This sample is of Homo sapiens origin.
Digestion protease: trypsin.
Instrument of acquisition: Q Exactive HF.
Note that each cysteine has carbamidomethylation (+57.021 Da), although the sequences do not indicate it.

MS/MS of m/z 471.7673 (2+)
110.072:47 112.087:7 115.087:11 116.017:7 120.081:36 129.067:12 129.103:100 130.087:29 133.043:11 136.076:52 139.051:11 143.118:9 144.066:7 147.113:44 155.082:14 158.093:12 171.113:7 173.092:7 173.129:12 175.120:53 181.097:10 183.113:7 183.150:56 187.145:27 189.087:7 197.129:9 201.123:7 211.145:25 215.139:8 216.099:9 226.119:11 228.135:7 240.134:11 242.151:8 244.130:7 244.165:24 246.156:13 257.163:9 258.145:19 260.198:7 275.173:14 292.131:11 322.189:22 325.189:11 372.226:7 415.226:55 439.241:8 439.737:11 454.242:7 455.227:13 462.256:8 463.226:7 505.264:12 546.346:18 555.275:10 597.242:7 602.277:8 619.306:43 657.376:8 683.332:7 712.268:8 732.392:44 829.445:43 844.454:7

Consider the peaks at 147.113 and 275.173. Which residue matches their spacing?
The gap equals 128.060 and corresponds to glutamine (Q), which has a residue mass of 128.059.

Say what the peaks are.
129.10 (y_1-H2O); 130.09 (y_1-NH3); 147.11 (y_1); 183.15 (a_2); 211.15 (b_2); 244.13 (y_4-H2O++); 257.16 (y_2-H2O); 258.15 (y_2-NH3); 275.17 (y_2); 325.19 (PLN internal); 415.23 (y_7++); 505.26 (y_4); 555.28 (PLNTE internal); 602.28 (y_5-NH3); 619.31 (y_5); 732.39 (y_6); 829.45 (y_7)

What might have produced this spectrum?
IPLNTEQK (prob. 99%)

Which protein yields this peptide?
Nuclear pore complex protein Nup85 (NUP85, Q9BW27), residues 442 to 449.